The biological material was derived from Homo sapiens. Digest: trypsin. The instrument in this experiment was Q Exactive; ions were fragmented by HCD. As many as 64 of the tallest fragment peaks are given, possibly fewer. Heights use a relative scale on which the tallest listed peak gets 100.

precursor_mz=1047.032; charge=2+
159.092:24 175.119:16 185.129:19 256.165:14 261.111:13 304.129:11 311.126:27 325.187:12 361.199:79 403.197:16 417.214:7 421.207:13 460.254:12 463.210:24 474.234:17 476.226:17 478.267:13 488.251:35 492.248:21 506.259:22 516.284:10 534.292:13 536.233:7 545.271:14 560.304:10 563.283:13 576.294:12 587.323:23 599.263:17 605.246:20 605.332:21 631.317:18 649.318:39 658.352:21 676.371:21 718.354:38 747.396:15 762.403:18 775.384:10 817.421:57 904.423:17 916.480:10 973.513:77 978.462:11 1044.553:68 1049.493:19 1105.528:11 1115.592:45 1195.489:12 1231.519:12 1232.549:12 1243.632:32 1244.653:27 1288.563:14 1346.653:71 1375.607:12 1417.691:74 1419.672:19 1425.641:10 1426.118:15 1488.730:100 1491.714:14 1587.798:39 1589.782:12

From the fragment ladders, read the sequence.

The precursor appears at m/z 1047.032 with charge 2+; its neutral mass is 2092.049 Da.

y fragments, read from the C-terminus, starting with one water and one proton (19.018):
y1 175.119: +156.101 = R
y2 361.199: +186.080 = W
y3 476.226: +115.027 = D
y5 718.354: +242.128 = tentatively E + L/I, or K + N, order unknown
y6 817.421: +99.067 = V
y7 916.480: +99.059 = V
y8 973.513: +57.033 = G
y9 1044.553: +71.040 = A
y10 1115.592: +71.039 = A
y11 1243.632: +128.040 = Q
y12 1346.653: +103.021 = C
y13 1417.691: +71.038 = A
y14 1488.730: +71.039 = A
y15 1587.798: +99.068 = V
From the last y ion to the whole peptide (MH+): 505.26 = unidentified residues

From the N-terminus, the b series, with one proton (1.007) as its origin:
b2 185.129: +184.122 = tentatively A + L/I, order unknown
b3 256.165: +71.036 = A
b5 506.259: +250.094 = tentatively S + Y, order unknown
b6 605.332: +99.073 = V
b7 676.371: +71.039 = A
b8 747.396: +71.025 = A
b10 978.462: +231.066 = tentatively A + C(+57.02), order unknown
b11 1049.493: +71.031 = A

The steps fix {184.122}A{250.094}VAACQAAGVV{242.128}DWR, where a mass stands for residues that they leave open.

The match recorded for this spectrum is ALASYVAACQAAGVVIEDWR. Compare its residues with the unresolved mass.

184.122 Da is AL, whose residues add up to 184.121.
250.094 Da is SY, whose residues add up to 250.095.
242.128 Da is IE, whose residues add up to 242.127.
Calculated mass 2092.041 Da; observed 2092.049 Da.

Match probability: 0.99
Fragment matches: 159.092 = W immonium; 175.119 = y1; 185.129 = b2; 256.165 = b3; 325.187 = b4-H2O; 361.199 = y2; 421.207 = int. ASYV; 476.226 = y3; 478.267 = a5; 488.251 = b5-H2O; 506.259 = b5; 587.323 = b6-H2O; 605.332 = b6; 658.352 = b7-H2O; 676.371 = b7; 718.354 = y5; 747.396 = b8; 817.421 = y6; 916.480 = y7; 973.513 = y8; 978.462 = b10; 1044.553 = y9; 1049.493 = b11; 1115.592 = y10; 1243.632 = y11; 1346.653 = y12; 1417.691 = y13; 1488.730 = y14; 1587.798 = y15